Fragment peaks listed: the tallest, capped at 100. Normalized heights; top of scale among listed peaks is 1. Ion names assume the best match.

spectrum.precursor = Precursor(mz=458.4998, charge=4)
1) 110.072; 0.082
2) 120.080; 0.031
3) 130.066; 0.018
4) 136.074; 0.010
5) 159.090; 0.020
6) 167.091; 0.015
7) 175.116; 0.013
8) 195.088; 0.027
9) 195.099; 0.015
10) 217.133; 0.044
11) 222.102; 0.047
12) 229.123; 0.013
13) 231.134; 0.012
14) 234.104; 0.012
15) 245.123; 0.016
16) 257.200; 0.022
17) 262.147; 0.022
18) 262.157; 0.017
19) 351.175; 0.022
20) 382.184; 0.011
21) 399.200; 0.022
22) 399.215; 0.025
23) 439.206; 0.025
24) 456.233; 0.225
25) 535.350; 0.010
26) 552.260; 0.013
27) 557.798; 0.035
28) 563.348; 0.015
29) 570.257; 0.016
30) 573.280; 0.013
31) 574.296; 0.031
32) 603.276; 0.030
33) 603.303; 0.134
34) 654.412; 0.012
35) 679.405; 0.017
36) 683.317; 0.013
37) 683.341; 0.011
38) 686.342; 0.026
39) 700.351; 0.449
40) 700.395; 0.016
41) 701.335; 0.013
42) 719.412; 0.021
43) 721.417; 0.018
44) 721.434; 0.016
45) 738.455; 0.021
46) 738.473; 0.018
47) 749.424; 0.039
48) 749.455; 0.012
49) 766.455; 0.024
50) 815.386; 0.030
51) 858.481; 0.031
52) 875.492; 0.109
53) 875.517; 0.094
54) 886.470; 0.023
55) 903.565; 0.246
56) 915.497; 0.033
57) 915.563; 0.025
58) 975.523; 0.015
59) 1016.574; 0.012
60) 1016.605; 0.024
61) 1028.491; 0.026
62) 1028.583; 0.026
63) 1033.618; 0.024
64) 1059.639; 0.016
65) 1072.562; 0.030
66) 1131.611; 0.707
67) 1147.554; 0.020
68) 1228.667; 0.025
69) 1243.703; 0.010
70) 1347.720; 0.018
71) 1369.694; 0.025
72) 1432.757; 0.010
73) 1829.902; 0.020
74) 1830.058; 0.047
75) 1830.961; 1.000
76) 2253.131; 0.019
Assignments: y1 +R (175.116), y2 +S (262.147), y3 +H (399.215), y4 +G (456.233), y5 +F (603.303), y6 +P (700.351), y7 +D (815.386), b6 (766.455), b8 +HI (1016.605), b9 +D (1131.611), b10 +P (1228.667), b12 +FG (1432.757), y2-NH3 (245.123), y3-NH3 (382.184), y4-NH3 (439.206), y6-NH3 (683.317), y7-H2O^2+ (399.200), b5-NH3 (563.348), b6-NH3 (749.424), b7-NH3 (886.470), b9-NH3^2+ (557.798), a6 (738.455), p (1830.961), internal GH-CO (167.091), internal GH (195.088), internal ID (229.123), internal WHID (552.260), immonium H (110.072), immonium F (120.080), immonium W (159.090)
Match: RPRVAWHIDPFGHSR
Confidence in the match: very strong
Competing matches: none in contention
Mods: none; Elemental formula: C83H123N29O19; Monoisotopic mass: 1829.9550 Da; Precursor mass error: +8.2 ppm; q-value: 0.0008; Protein: Lysosomal alpha-mannosidase (MAN2B1, O00754); Order taken from the database: R1-W6, H7-I8

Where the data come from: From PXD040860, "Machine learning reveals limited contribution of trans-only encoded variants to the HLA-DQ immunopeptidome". The origin of the sample is Homo sapiens. Conditions of this sample: run type: fraction series; strain: IHW09061; material: HLA-homozygous B lymphoblastoid cells; medium: RPMI with 15% fetal bovine serum and sodium pyruvate; extract: HLA-DQ-bound peptides (SPVL3 antibody affinity eluate); fraction: RP-HPLC fraction 21. The peptides were measured without protease digestion. Which instrument? TripleTOF 5600.